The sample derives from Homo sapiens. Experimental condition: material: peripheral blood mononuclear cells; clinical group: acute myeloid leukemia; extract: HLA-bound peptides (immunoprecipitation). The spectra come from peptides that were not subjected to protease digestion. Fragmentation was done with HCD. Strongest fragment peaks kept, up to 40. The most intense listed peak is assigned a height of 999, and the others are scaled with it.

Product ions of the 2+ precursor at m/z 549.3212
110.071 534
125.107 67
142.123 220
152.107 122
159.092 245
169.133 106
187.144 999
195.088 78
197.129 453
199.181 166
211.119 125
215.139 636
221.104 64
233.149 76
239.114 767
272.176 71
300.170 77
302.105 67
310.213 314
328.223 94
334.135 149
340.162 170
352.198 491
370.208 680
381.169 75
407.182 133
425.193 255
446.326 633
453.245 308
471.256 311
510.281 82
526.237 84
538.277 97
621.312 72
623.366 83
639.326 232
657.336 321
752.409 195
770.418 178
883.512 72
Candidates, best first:
  LTLLWTHTL (99%)
Modified residues: none
Formula: C53H84N12O13
Calculated monoisotopic mass: 1096.6281 Da
Precursor mass error: -0.2 ppm
Explained intensity: 81%
Bond coverage: 6 of 8
From protein: Protein unc-13 homolog D (UNC13D, Q70J99)
Residues: 818-826
Observed mass: 1096.628 Da
Order not shown by the fragments: L1-T2, T8-L9
Peaks accounted for:
187.144	a2
239.114	internal TH
370.208	y3
215.139	b2
110.071	H immonium
352.198	y3-H2O
197.129	b2-H2O
657.336	y5
310.213	b3-H2O
471.256	y4
453.245	y4-H2O
425.193	internal WTH
159.092	W immonium
639.326	y5-H2O
752.409	y6-H2O
770.418	y6
340.162	internal THT
407.182	internal WTH-H2O
211.119	internal TH-CO
538.277	internal LWTH
328.223	b3
526.237	internal WTHT
300.170	internal LW
233.149	y2
883.512	y7
272.176	internal LW-CO
221.104	internal TH-H2O